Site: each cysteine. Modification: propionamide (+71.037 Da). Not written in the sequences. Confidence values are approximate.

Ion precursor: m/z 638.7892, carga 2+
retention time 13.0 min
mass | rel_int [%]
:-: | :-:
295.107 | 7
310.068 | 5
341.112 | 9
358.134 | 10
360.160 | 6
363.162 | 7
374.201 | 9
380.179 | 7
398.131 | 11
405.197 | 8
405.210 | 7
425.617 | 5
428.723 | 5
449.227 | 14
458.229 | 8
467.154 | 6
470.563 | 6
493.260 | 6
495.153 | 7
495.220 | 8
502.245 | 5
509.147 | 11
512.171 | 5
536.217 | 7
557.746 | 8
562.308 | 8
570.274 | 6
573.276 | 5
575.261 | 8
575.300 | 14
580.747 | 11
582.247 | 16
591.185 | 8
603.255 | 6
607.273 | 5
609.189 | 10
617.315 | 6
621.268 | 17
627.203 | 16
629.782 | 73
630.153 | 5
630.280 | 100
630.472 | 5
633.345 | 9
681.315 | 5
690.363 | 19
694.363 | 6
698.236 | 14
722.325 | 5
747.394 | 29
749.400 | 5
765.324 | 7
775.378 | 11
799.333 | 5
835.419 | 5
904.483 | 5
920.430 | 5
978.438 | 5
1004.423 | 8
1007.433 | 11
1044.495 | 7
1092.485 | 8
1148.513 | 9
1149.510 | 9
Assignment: QGGDGDGGALGHHV
Assignment confidence: confident, 99%
Chemical formula: C51H77N19O20 | Monoisotopic mass: 1275.5592 Da | Precursor mass error: +3.6 ppm | Cleavages seen: 7 of 13 | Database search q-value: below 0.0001 | Protein: Septin-2 (SEPTIN2, Q15019) | Protein's organism: Homo sapiens | Neutral mass: 1275.564 Da | Stretches of unproven order: G2-D4, G5-D6, G11-V14
Peak labels: 630.280 precursor-NH3(2+), 629.782 precursor-H2O(2+), 747.394 y8, 690.363 y7, 627.203 b8-NH3, 698.236 b9-NH3, 449.227 y4, 398.131 b5-NH3, 358.134 b4, 341.112 b4-NH3, 374.201 y8(2+), 633.345 y6, 1149.510 y13 13C, 1148.513 y13, 1004.423 b12-H2O, 562.308 y5, 512.171 b6-H2O

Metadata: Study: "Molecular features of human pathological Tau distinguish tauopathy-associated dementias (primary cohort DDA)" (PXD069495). Biological source: Homo sapiens. Sample conditions: material: cerebral cortex; clinical group: chronic traumatic encephalopathy; extract: sarkosyl-insoluble fraction. The digestion used trypsin. These spectra were measured on timsTOF Pro.